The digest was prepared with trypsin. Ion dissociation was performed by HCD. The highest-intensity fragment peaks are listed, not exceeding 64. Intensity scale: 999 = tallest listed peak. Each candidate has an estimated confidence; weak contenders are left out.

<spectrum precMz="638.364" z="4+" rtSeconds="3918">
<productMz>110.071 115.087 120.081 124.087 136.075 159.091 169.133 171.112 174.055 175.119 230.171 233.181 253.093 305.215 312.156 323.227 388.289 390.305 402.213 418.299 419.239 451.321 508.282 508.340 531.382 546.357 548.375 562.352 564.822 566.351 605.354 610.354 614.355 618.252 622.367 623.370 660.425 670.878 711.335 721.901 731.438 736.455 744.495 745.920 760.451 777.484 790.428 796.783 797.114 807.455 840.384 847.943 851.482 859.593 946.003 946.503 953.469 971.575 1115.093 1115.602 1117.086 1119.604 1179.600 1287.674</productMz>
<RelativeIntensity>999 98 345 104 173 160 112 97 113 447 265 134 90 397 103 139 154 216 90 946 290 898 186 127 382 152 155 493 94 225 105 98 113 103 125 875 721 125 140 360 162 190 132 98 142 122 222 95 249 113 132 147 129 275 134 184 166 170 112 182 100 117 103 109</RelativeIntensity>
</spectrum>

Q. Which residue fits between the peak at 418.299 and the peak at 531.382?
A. The distance between the peaks is 113.083, which fits the residue mass of leucine or isoleucine (L/I), 113.084.

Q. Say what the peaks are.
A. [(175.12, "y1+"), (419.24, "y3+"), (840.38, "y6+"), (953.47, "y7+"), (721.90, "y9++"), (790.43, "y10++"), (847.94, "y11++"), (946.00, "y13++"), (418.30, "b1+"), (531.38, "b2+"), (660.43, "b3+"), (971.58, "b6+"), (402.21, "y3-NH3+"), (390.31, "a1+"), (253.09, "int(DH)"), (312.16, "int(PVD)"), (110.07, "H immonium"), (120.08, "F immonium"), (136.08, "Y immonium"), (305.22, "whole tag"), (946.50, "y13++ isotope")]

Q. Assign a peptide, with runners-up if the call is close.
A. [+304.2071]-LLEPVDHGK[+304.2071]IEYEPFR (high)

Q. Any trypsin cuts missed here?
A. 1 missed: after K9.

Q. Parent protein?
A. Probable ATP-dependent RNA helicase DDX46 (DDX46, Q7L014), residues 317 to 332.

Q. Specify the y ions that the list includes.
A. y1, y3, y6, y7, y9, y10, y11 and y13.